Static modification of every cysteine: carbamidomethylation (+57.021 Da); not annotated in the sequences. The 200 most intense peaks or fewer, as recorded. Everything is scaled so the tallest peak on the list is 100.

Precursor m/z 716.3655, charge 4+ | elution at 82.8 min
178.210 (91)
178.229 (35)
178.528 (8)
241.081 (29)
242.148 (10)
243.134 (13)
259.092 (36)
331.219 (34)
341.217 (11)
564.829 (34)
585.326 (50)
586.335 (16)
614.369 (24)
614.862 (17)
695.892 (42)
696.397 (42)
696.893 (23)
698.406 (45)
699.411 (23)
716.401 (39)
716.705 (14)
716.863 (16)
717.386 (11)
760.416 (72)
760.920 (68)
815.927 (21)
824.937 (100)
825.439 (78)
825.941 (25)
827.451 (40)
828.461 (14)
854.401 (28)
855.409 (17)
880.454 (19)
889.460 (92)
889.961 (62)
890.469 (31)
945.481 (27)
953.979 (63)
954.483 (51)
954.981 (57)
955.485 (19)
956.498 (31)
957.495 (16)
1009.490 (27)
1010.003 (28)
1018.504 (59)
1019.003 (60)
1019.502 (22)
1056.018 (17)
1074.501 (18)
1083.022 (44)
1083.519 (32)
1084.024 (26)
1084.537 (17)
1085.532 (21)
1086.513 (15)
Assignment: KVEEVLEEEEEEYVVEK[GG]VLDRR
Posterior probability: 0.99
Modified residues: a diglycine remnant of ubiquitin on K17
Elemental formula: C123H200N32O46
Precursor error: +1.2 ppm
Explained intensity: 81%
Cleavages seen: 11 of 21
Protein: Chromobox protein homolog 1 (CBX1, P83916)
Residues: 9-30
Organism: Homo sapiens
Measured neutral mass: 2861.433 Da
Order taken from the database: K1-V5, V15-D20
Peak labels:
y_2 331.219
y_8^2+ 564.829
y_9^2+ 614.369
y_10^2+ 695.892
y_11^2+ 760.416
y_12^2+ 824.937
y_13^2+ 889.460
y_14^2+ 953.979
y_15^2+ 1018.504
y_16^2+ 1083.022
b_5 585.326
b_6 698.406
b_7 827.451
b_8 956.498
b_9 1085.532
y_12-H2O^2+ 815.927
y_13-H2O^2+ 880.454
y_14-NH3^2+ 945.481
y_15-H2O^2+ 1009.490
y_16-NH3^2+ 1074.501
EE-H2O internal 241.081
LE internal 243.134
EE internal 259.092
b_5 isotope 586.335
y_10^2+ isotope 696.397
y_10^2+ 2nd isotope 696.893
b_6 isotope 699.411
y_11^2+ isotope 760.920
y_12^2+ isotope 825.439
y_12^2+ 2nd isotope 825.941
b_7 isotope 828.461
y_13^2+ isotope 889.961
y_13^2+ 2nd isotope 890.469
y_14^2+ isotope 954.483
y_14^2+ 2nd isotope 954.981
y_14^2+ 3rd isotope 955.485
b_8 isotope 957.495
y_15^2+ isotope 1019.003
y_15^2+ 2nd isotope 1019.502
y_16^2+ isotope 1083.519
y_16^2+ 2nd isotope 1084.024

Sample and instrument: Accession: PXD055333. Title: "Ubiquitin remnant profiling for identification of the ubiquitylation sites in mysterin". The analysed material came from Homo sapiens. The sample: strain: HEK293T; material: cells; genotype: mysterin RING finger and ATPase mutant (H4014N/K2426A/K2775A) overexpression; extract: K-ε-GG ubiquitin remnant peptide enrichment. Protease used: trypsin. Mass spectrometer: Orbitrap Fusion Lumos. Fragmentation method: HCD.